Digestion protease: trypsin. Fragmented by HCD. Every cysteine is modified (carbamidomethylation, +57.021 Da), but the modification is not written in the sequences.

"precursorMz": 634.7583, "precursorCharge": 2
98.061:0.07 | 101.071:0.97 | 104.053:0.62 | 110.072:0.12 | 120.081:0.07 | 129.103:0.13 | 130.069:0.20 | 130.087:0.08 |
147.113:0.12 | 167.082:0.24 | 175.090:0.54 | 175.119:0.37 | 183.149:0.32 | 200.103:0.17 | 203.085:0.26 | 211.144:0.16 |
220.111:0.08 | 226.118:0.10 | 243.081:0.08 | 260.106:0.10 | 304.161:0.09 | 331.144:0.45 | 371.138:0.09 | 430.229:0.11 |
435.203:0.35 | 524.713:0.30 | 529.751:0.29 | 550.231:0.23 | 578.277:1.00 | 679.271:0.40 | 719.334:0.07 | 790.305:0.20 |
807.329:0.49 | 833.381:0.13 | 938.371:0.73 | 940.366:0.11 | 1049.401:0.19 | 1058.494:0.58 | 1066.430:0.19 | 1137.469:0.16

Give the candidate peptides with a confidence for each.
  MAQMQEDMER | firm

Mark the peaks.
101.07 imm. Q, 104.05 imm. M, 175.09 a2, 175.12 y1, 200.10 int AQ, 203.09 b2, 260.11 int QM, 304.16 y2, 331.14 b3, 435.20 y3, 524.71 y8-H2O++, 550.23 y4, 679.27 y5, 790.31 y6-NH3, 807.33 y6, 938.37 y7, 1049.40 y8-NH3, 1066.43 y8, 1137.47 y9

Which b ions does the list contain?
b2 and b3.